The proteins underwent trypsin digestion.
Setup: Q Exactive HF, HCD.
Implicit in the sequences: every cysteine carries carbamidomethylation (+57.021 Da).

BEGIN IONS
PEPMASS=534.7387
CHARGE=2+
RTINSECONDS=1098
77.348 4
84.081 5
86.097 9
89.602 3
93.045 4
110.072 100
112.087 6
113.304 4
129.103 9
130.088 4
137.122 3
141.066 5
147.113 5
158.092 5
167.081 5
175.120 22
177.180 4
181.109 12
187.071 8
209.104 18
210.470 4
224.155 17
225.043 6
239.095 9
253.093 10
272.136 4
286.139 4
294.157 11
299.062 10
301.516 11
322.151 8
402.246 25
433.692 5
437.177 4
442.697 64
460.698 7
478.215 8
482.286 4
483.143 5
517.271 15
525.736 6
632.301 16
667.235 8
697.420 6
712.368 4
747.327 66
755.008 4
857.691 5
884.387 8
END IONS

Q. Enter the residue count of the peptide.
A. Residues: 9.

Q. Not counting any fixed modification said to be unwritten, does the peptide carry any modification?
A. Yes, the peptide has acetylation on the N-terminus.

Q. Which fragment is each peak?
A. imm. L/I (86.097), imm. H (110.072), imm. R-NH3 (112.087), y1-NH3 (158.092), b2-H2O (167.081), y1 (175.120), int(AH-CO) (181.109), int(AH) (209.104), int(HD) (253.093), y2-NH3 (272.136), a3 (294.157), b3 (322.151), y3 (402.246), y7-H2O^2 (433.692), b4 (437.177), y7^2 (442.697), y8^2 (478.215), y4 (517.271), parent-H2O^2 (525.736), y5 (632.301), b6 (667.235), y6 (747.327), y7 (884.387)

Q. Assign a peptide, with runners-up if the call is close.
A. (+42.01)-AAHDDDINR (99%)

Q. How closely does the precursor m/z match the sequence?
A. From the calculated m/z, 534.7389, an error of -0.3 ppm follows.

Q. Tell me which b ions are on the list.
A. b3, b4 and b6.

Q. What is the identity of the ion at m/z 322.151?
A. m/z 322.151 is identified as b3, representing the first 3 residues (AAH), charge 1+.